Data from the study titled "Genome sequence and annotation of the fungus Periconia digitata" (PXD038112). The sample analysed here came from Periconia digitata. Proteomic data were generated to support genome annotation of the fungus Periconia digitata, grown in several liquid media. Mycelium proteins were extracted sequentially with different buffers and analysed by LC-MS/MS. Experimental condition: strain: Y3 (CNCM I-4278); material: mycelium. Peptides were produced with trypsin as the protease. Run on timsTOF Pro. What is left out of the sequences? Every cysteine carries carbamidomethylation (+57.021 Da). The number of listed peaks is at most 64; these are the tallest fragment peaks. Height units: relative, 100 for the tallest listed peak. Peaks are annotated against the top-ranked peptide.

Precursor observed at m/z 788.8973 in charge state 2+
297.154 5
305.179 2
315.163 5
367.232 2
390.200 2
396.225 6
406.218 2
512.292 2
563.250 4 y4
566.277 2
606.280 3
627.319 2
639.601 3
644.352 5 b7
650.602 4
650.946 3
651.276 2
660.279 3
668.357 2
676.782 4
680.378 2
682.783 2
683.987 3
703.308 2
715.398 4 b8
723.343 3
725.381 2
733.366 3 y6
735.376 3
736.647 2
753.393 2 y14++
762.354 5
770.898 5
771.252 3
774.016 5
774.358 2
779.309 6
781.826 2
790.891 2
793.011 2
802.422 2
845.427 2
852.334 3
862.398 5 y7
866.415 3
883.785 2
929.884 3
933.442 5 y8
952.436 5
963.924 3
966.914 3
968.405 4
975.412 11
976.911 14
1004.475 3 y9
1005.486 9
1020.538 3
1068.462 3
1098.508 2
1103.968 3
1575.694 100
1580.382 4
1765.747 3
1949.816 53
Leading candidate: ALSSTIAAEGLEVCR
Reliability: 0.90
Could also be: none close
Elemental formula: C65H113N19O24S | Error: -8.0 ppm | Intensity explained: 8% | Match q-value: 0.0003 | Stretches of unproven order: L2-I6, G10-L11, E12-R15